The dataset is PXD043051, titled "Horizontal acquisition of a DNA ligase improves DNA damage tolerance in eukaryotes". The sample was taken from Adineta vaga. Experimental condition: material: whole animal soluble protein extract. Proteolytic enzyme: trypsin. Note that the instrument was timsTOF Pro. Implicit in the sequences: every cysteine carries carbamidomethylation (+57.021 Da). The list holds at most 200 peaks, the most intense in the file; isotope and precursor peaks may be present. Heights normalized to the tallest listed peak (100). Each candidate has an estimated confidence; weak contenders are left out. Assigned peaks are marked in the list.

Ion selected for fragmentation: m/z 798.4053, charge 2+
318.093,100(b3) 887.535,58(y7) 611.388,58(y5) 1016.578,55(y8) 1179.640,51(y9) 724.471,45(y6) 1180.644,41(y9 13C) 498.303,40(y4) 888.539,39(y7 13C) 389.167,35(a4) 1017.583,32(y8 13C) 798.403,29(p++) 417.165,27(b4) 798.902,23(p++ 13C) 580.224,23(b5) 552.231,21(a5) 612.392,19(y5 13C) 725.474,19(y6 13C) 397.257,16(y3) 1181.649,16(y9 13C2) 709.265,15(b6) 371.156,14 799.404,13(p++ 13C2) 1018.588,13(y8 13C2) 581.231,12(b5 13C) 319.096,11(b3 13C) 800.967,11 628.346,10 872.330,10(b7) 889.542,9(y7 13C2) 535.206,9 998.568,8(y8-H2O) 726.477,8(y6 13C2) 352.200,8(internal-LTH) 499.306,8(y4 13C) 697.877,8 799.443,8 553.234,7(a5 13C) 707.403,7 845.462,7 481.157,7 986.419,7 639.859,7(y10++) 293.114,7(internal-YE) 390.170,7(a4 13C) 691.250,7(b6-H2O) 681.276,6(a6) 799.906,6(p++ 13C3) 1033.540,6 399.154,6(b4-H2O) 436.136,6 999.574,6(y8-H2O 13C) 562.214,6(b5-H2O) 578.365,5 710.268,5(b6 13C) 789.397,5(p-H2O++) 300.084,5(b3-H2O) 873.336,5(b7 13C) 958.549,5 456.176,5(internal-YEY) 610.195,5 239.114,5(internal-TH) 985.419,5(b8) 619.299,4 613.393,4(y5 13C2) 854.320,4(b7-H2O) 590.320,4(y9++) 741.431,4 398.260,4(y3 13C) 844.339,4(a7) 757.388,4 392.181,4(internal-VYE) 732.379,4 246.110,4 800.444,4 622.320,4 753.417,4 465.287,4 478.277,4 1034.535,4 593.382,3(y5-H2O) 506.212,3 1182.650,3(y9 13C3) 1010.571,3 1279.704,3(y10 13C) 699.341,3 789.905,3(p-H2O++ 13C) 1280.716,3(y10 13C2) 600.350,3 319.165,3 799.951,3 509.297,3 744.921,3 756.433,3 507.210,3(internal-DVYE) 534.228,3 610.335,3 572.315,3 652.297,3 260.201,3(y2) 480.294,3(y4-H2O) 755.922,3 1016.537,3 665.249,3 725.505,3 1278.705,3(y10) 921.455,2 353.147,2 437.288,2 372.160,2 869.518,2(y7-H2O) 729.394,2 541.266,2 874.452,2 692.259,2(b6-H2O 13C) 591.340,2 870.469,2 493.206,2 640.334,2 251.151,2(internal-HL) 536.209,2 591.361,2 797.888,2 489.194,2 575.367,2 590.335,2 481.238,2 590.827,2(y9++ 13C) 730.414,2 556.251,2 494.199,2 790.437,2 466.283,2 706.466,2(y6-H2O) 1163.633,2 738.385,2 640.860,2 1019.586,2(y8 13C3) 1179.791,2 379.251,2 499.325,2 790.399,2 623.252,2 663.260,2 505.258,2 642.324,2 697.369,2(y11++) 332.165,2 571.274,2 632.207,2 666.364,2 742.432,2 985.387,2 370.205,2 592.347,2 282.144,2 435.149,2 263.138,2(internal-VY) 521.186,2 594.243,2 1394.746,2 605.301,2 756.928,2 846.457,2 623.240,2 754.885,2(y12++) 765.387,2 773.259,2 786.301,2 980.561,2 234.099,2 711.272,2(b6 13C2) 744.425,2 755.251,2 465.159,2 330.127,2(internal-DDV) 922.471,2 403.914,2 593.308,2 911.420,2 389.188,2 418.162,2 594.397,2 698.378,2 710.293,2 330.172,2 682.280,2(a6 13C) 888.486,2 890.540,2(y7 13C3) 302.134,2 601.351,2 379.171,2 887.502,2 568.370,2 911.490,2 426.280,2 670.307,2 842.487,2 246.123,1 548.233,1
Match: SDDVYEYILTHLK
Reliability: very high
Mods: none | Molecular formula: C73H110N16O24 | Monoisotopic mass: 1594.7879 Da | Precursor error: +5.1 ppm | Matched intensity: 74% | Precursor neutral mass: 1594.796 Da